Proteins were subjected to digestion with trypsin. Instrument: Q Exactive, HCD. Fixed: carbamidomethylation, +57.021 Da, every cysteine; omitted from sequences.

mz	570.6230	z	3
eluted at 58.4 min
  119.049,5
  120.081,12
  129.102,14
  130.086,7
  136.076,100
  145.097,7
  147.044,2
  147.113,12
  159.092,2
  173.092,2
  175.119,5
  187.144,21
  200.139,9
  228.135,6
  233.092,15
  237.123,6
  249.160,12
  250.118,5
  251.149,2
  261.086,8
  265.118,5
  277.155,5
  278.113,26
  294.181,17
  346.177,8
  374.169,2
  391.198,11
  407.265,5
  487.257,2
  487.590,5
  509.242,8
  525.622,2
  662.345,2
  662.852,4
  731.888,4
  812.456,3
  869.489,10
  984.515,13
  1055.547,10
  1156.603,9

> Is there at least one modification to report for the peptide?
Yes, as follows: a diglycine remnant of ubiquitin on K9.

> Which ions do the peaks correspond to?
[(147.113, "y1"), (294.181, "y2"), (407.265, "y3"), (869.489, "y6"), (984.515, "y7"), (1055.547, "y8"), (1156.603, "y9"), (278.113, "b2"), (391.198, "b3"), (129.102, "y1-H2O"), (130.086, "y1-NH3"), (277.155, "y2-NH3"), (261.086, "b2-NH3"), (374.169, "b3-NH3"), (250.118, "a2"), (145.097, "int(TA-CO)"), (173.092, "int(TA)"), (200.139, "int(NL-CO)"), (228.135, "int(NL)"), (237.123, "int(YT-CO)"), (265.118, "int(YT)"), (120.081, "imm. F"), (136.076, "imm. Y")]

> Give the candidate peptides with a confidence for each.
- YNLYTADGK[+114.0429]YIFK 0.99

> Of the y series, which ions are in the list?
y1, y2, y3, y6, y7, y8 and y9.

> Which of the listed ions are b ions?
b2 and b3.